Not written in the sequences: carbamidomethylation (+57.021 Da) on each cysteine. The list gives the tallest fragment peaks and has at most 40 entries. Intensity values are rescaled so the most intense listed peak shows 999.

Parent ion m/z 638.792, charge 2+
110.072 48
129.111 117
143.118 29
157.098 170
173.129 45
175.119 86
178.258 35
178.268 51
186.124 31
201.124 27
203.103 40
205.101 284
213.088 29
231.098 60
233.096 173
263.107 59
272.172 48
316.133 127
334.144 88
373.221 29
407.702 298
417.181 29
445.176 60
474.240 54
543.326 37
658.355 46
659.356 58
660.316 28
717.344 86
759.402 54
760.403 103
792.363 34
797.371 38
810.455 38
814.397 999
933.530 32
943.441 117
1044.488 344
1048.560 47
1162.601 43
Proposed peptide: TMTEPGWNNAR (almost certain)
Mods: none; Matched intensity: 71%; Bond coverage: 7 of 10; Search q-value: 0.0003; Protein's organism: Rhizobium etli; Residues the ladder does not order: T1-M2, N8-A10
Ion assignments:
m/z 814.397: y7
m/z 1044.488: y9
m/z 407.702: y7++
m/z 205.101: a2
m/z 233.096: b2
m/z 316.133: b3-H2O
m/z 943.441: y8
m/z 334.144: b3
m/z 717.344: y6
m/z 175.119: y1
m/z 445.176: b4-H2O
m/z 231.098: internal TE
m/z 474.240: y4
m/z 203.103: internal TE-CO
m/z 797.371: y7-NH3
m/z 213.088: internal TE-H2O
m/z 660.316: y5

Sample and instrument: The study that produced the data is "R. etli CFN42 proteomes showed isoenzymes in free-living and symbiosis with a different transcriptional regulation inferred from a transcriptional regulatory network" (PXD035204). Material from Rhizobium etli CFN 42 was analysed. Comparative proteomics of Rhizobium etli CFN42 grown free-living for 6 h in ammonium-succinate minimal medium versus bacteroids isolated from Phaseolus vulgaris nodules at 18 days post-inoculation. Protein profiles were used to identify condition-specific isoenzymes and to infer transcriptional regulatory networks for each state. Experimental condition: strain: CFN42; material: free-living cells; setting: free-living culture; time: 6 h growth; medium: minimal medium with ammonium chloride and succinate. The protease used was trypsin. Spectra were recorded on LTQ using HCD fragmentation.